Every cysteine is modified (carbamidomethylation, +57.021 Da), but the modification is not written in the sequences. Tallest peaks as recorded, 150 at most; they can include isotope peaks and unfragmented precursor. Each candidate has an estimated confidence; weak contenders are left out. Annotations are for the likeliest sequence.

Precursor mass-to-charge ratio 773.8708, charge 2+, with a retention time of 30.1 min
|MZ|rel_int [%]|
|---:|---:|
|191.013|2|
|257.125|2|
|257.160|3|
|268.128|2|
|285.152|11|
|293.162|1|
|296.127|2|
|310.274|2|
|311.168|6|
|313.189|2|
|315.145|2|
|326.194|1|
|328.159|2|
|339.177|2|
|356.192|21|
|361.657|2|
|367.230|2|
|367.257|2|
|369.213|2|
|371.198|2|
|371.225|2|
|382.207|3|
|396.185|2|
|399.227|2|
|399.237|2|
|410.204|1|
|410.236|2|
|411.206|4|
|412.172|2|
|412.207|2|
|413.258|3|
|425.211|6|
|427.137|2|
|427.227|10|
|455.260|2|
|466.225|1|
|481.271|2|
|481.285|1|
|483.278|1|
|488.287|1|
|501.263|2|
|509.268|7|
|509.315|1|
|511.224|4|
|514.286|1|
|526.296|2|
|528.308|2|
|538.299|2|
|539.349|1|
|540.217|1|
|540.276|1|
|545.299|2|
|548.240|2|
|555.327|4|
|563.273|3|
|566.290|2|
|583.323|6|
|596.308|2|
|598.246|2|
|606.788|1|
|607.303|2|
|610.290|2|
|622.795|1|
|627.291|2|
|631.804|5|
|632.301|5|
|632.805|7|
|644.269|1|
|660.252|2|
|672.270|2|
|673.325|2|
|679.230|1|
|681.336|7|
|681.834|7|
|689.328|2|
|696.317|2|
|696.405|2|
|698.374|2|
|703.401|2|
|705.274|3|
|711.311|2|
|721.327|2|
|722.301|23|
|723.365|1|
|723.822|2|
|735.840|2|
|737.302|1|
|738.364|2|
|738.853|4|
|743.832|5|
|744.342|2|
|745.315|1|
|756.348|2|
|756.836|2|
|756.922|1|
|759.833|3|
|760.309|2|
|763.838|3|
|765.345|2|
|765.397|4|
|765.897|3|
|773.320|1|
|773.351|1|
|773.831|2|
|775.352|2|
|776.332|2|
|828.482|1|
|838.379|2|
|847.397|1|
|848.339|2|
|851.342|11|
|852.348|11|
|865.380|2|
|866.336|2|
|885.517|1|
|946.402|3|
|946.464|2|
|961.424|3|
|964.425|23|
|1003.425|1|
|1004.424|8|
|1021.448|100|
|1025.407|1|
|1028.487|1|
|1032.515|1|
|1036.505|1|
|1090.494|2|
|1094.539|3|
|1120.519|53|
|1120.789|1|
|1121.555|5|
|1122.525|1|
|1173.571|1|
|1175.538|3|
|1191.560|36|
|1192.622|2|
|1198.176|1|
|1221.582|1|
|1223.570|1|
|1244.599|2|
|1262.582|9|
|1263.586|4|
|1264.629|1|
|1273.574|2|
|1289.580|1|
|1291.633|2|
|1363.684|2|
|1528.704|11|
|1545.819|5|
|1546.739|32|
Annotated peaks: a3 at 257.16 | b3-NH3 at 268.13 | b3 at 285.15 | b4 at 356.19 | b5-NH3 at 410.20 | y3 at 425.21 | internal ECH at 427.14 | b5 at 427.23 | b6-NH3 at 509.27 | y8++ at 511.22 | b6 at 526.30 | internal IECH at 540.22 | a7 at 555.33 | b7-NH3 at 566.29 | b7 at 583.32 | y11-H2O++ at 622.80 | y11++ at 631.80 | y11++ M+1 at 632.30 | y11++ M+2 at 632.81 | y12++ at 681.34 | y12++ M+1 at 681.83 | b8 at 696.41 | y5-NH3 at 705.27 | y5 at 722.30 | y13++ at 738.36 | precursor-NH3++ at 765.35 | y6 at 851.34 | y6 M+1 at 852.35 | y7-H2O at 946.40 | y7 at 964.43 | y8-H2O at 1003.43 | y8-NH3 at 1004.42 | y8 at 1021.45 | a11 at 1094.54 | y9 at 1120.52 | b11 at 1122.53 | y10 at 1191.56 | y11-H2O at 1244.60 | y11 at 1262.58 | y11 M+1 at 1263.59 | precursor at 1546.74
Best match: ANVAAVGIECHYSR
ID confidence: firm
Modifications: only the fixed ones | Cleavages seen: 10 of 13 | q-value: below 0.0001 | Observed mass: 1545.727 Da

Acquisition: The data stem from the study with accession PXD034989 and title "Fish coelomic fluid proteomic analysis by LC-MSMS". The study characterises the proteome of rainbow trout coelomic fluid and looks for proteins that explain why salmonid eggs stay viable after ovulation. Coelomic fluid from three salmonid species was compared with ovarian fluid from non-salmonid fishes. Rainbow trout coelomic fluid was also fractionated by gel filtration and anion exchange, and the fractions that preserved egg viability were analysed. Proteolytic enzyme: trypsin. Acquisition was done on timsTOF Pro.